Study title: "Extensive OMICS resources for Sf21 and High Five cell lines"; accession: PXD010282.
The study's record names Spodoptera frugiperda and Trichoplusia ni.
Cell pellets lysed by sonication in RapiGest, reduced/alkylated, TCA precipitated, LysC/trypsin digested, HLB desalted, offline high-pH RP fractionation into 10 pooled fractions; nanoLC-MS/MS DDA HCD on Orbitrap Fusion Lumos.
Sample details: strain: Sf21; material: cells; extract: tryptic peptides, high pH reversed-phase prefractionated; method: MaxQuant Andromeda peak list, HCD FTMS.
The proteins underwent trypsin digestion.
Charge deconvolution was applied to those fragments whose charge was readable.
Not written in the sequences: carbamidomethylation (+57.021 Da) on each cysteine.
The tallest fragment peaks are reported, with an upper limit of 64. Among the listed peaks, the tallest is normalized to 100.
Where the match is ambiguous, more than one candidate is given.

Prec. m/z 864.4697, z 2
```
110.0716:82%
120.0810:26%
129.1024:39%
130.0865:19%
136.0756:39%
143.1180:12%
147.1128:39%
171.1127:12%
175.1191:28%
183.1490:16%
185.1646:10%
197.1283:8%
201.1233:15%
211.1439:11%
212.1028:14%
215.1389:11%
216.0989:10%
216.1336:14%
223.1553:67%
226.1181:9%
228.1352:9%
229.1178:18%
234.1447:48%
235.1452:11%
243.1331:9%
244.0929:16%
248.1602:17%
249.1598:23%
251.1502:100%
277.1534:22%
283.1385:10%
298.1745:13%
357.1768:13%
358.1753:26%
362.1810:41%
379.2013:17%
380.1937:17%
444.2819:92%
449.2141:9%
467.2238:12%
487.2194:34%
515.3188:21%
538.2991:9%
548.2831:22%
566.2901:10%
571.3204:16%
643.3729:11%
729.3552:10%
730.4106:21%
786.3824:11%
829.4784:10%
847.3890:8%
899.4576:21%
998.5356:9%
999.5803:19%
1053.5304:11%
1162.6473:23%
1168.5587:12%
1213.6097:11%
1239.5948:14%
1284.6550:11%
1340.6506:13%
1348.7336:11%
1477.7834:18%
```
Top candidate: HLESVYGIVSGAAPISK
Probability correct: 99%
Elemental formula: C78H126N20O24
Calculated monoisotopic mass: 1726.9254 Da
Mass error: -0.3 ppm
Intensity explained: 72%
Backbone bonds with an ion: 13 of 16
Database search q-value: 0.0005
Neutral mass: 1726.925 Da
Peak annotations:
```
110.0716:82% immonium H
120.0810:26% ?
129.1024:39% y1-H2O
130.0865:19% y1-NH3
136.0756:39% immonium Y
143.1180:12% internal GI-CO
147.1128:39% y1
171.1127:12% internal GI
175.1191:28% ?
183.1490:16% internal PI-CO
185.1646:10% ?
197.1283:8% ?
201.1233:15% internal IS
211.1439:11% internal PI
212.1028:14% ?
215.1389:11% internal LE-CO
216.0989:10% internal SGA
216.1336:14% y2-H2O
223.1553:67% a2
226.1181:9% ?
228.1352:9% ?
229.1178:18% ?
234.1447:48% y2
235.1452:11% ?
243.1331:9% internal LE
244.0929:16% ?
248.1602:17% ?
249.1598:23% ?
251.1502:100% b2
277.1534:22% ?
283.1385:10% ?
298.1745:13% internal PIS
357.1768:13% ?
358.1753:26% ?
362.1810:41% b3-H2O
379.2013:17% ?
380.1937:17% b3
444.2819:92% y4
449.2141:9% b4-H2O
467.2238:12% b4
487.2194:34% ?
515.3188:21% y5
538.2991:9% a5
548.2831:22% b5-H2O
566.2901:10% b5
571.3204:16% ?
643.3729:11% y7
729.3552:10% b6
730.4106:21% y8
786.3824:11% b7
829.4784:10% y9
847.3890:8% ?
899.4576:21% b8
998.5356:9% b9
999.5803:19% y11
1053.5304:11% ?
1162.6473:23% y12
1168.5587:12% ?
1213.6097:11% b12
1239.5948:14% ?
1284.6550:11% b13
1340.6506:13% ?
1348.7336:11% y14
1477.7834:18% y15
```